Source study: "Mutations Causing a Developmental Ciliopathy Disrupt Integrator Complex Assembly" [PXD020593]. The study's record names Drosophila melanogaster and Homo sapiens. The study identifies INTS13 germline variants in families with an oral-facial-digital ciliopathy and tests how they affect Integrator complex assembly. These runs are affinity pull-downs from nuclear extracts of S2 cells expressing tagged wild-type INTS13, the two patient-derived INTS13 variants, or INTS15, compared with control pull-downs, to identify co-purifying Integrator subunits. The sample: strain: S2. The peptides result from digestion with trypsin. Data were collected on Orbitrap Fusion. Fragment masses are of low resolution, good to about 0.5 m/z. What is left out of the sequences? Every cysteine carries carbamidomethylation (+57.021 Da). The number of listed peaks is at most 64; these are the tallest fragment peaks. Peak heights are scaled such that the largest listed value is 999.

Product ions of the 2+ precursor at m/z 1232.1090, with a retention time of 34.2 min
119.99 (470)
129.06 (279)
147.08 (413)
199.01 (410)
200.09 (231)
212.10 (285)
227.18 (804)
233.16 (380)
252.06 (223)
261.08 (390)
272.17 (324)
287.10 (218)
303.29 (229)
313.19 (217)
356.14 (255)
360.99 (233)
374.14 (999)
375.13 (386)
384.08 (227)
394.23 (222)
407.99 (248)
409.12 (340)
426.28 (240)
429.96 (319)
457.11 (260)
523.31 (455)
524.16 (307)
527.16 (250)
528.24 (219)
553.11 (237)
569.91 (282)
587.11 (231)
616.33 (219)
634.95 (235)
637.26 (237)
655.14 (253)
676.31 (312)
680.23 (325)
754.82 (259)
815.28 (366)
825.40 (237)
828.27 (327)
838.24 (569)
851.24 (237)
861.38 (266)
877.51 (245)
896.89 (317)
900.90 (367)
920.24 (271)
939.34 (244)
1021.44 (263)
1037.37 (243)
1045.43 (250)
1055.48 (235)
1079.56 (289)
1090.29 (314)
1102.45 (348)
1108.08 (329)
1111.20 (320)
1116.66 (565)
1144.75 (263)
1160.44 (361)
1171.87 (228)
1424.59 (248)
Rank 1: LLFIETQDNAETSYALMNYVK (confidence 0.90)
Formula: C111H171N25O36S
Cleavages seen: 7 of 20
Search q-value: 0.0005
Interpreted peaks: 119.99 (imm(F)), 129.06 (y1-H2O), 147.08 (y1), 199.01 (a2), 227.18 (b2), 356.14 (b3-H2O), 374.14 (b3), 409.12 (y3), 523.31 (y4), 616.33 (b5), 637.26 (y5-NH3), 838.24 (y7), 1045.43 (y18^2)